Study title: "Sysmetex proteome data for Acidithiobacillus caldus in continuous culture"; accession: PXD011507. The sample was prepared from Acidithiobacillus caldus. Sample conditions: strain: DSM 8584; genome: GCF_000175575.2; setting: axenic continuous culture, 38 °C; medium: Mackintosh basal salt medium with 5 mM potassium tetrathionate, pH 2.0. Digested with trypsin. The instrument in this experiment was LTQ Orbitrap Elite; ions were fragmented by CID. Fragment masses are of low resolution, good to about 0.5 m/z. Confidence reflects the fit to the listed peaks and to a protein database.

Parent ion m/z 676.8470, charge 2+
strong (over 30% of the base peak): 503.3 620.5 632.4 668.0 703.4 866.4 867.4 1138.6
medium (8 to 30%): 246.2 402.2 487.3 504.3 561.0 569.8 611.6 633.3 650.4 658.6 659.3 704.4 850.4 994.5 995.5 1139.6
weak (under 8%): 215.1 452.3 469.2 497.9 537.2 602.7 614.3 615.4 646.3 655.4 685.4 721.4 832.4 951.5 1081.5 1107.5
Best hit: ITGSQYAETGVAR
Est. probability: 0.99
Mass error: +4.6 ppm
From protein: Carboxysome shell protein (BAE27_10680, A0A1E7YL28)
Position in protein: 344-356
Protein's organism: Acidithiobacillus caldus
Fragment annotation: b2 at 215.1 | y2 at 246.2 | y4 at 402.2 | b5-H2O at 469.2 | b5 at 487.3 | y9(2+) at 497.9 | y5 at 503.3 | y5+i at 504.3 | y11-H2O(2+) at 561.0 | y11(2+) at 569.8 | y6-H2O at 614.3 | y6-NH3 at 615.4 | y12(2+) at 620.5 | y6 at 632.4 | b6 at 650.4 | prec-H2O(2+) at 668.0 | y7-H2O at 685.4 | y7 at 703.4 | b7 at 721.4 | b8-H2O at 832.4 | b8 at 850.4 | y8 at 866.4 | y8+i at 867.4 | b9 at 951.5 | y9 at 994.5 | y9+i at 995.5 | y10 at 1081.5 | b11 at 1107.5 | y11 at 1138.6 | y11+i at 1139.6